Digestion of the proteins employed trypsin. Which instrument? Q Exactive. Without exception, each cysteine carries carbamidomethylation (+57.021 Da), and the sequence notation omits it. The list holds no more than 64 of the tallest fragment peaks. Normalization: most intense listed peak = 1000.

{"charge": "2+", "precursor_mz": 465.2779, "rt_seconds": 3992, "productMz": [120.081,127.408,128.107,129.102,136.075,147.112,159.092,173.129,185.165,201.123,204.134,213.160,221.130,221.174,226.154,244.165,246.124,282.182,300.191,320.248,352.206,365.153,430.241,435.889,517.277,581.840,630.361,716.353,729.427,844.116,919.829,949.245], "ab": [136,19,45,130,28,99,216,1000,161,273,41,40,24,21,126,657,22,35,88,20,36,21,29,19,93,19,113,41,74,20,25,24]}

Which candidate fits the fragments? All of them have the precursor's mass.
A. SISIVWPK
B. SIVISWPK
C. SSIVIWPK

It is B, SIVISWPK. Matched b and y ions per candidate: 5 for A, 8 for B and 3 for C.

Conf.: 99%
Fragment assignments: 147.112 (y1), 244.165 (y2), 430.241 (y3), 517.277 (y4), 630.361 (y5), 729.427 (y6), 201.123 (b2), 300.191 (b3), 129.102 (y1-H2O), 226.154 (y2-H2O), 282.182 (b3-H2O), 173.129 (a2), 185.165 (int(IV-CO)), 213.160 (int(IV)), 159.092 (imm W)